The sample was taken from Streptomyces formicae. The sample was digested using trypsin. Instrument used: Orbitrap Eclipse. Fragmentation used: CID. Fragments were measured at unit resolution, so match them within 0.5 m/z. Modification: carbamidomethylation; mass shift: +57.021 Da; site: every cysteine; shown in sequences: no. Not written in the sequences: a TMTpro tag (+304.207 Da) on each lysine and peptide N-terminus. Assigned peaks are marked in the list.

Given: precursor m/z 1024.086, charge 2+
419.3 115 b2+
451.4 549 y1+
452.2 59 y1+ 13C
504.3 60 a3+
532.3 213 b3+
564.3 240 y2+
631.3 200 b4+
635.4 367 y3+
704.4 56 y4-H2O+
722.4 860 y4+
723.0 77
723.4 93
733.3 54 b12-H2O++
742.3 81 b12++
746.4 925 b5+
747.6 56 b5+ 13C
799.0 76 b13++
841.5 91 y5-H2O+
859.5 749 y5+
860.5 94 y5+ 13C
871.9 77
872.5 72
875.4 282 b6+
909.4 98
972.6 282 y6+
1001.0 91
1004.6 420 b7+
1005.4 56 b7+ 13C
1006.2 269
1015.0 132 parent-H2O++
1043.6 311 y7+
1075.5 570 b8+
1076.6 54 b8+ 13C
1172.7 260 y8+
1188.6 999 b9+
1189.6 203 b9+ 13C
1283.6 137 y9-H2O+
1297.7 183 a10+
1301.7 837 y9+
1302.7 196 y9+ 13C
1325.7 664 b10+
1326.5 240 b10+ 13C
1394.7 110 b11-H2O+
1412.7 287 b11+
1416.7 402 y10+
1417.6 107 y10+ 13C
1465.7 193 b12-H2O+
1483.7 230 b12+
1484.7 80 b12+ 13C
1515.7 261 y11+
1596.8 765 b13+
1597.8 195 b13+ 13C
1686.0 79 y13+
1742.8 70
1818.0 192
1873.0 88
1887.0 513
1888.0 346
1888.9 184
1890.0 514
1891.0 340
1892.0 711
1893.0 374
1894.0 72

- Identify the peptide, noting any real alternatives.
  GGIVDEEALHSALK, probability 0.99

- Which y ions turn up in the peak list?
  y1, y2, y3, y4, y5, y6, y7, y8, y9, y10, y11 and y13.

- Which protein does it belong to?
  D-3-phosphoglycerate dehydrogenase (KY5_5674, A0A291QGG2), residues 238 to 251.